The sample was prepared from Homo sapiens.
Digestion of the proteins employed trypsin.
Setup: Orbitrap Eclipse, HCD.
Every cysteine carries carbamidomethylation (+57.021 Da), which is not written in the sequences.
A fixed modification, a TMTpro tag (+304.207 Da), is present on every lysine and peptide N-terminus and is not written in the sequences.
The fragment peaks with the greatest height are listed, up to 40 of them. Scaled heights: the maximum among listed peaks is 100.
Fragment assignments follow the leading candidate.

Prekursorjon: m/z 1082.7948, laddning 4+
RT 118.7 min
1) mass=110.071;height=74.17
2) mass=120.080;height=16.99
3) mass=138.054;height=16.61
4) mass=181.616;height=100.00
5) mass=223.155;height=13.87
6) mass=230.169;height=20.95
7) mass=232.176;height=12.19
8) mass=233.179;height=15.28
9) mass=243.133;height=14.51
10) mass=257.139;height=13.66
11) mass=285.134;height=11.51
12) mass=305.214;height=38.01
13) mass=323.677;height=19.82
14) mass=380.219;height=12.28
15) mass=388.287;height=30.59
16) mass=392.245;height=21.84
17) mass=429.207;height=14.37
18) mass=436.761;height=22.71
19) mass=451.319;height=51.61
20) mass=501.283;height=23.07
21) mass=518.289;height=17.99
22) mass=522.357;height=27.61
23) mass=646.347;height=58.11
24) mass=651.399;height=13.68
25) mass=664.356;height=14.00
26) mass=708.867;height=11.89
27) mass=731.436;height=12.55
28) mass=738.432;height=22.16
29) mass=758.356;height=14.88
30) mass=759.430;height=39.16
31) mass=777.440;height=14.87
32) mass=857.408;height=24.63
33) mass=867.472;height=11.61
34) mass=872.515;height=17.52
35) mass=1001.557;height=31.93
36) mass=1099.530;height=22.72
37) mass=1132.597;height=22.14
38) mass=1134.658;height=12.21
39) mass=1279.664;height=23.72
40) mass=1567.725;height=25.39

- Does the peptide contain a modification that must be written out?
  Yes, modified as follows: phosphorylation on S3.

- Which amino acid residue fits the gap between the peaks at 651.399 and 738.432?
  The spacing comes out at 87.033. That corresponds to serine (S), residue mass 87.032.

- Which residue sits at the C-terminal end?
  Lysine, K.

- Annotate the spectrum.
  [(451.319, "y1"), (522.357, "y2"), (651.399, "y3"), (738.432, "y4"), (867.472, "y5"), (1567.725, "y11"), (392.245, "b1"), (857.408, "b5"), (1099.530, "b7"), (518.289, "b3-H3PO4"), (646.347, "b4-H3PO4"), (759.430, "b5-H3PO4"), (872.515, "b6-H3PO4"), (1001.557, "b7-H3PO4"), (1132.597, "b8-H3PO4"), (1279.664, "b9-H3PO4"), (708.867, "b10-H3PO4 2+"), (243.133, "int LE"), (257.139, "int FH-CO"), (285.134, "int FH"), (110.071, "imm. H"), (120.080, "imm. F"), (305.214, "whole tag")]

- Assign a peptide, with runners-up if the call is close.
  #1 SGS(ph)QLLEMFHIGQQQIFKPTEDEEESEAK	0.90
#2 S(ph)GSQLLEMFHIGQQQIFKPTEDEEESEAK	0.10

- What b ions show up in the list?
  b1, b5 and b7.